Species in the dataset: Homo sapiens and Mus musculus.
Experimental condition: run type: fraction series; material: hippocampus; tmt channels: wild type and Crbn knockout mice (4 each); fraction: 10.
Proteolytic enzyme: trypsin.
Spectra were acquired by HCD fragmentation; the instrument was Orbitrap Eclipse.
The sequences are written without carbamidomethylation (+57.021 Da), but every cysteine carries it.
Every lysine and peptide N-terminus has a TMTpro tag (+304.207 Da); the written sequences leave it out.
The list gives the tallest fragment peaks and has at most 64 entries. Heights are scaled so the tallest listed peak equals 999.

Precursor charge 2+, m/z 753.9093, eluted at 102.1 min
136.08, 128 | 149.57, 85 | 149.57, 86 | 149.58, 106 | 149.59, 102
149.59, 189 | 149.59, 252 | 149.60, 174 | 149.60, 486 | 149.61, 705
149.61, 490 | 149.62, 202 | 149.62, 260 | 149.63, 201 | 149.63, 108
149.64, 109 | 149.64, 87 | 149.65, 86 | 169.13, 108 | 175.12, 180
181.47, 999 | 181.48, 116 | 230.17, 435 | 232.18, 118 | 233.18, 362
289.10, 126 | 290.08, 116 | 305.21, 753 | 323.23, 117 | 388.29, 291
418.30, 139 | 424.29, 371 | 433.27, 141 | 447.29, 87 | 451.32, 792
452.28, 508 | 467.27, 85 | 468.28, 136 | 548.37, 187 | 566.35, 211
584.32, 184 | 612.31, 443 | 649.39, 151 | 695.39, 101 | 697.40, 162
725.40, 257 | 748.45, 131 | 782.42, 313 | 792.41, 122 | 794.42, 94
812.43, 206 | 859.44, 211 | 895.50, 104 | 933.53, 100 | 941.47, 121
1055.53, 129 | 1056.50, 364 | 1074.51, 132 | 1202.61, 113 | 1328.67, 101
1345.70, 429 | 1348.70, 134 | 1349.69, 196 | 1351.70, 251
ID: FCLSEDK
Probability correct: 0.99
Modifications: only the fixed ones
Chemical formula: C54[13C]14H109N11[15N]4O20S
Precursor error: -0.3 ppm
Matched intensity: 35%
Bond coverage: 6 of 6
Observed mass: 1505.804 Da
Peptide ends: one end was not made by the enzyme
Order taken from the database: none
Ions assigned: 305.21 is intact tag | 424.29 is a1 | 451.32 is y1 | 452.28 is b1 | 566.35 is y2 | 584.32 is a2 | 612.31 is b2 | 695.39 is y3 | 697.40 is a3 | 725.40 is b3 | 782.42 is y4 | 794.42 is b4-18 | 812.43 is b4 | 895.50 is y5 | 941.47 is b5 | 1055.53 is y6 | 1056.50 is b6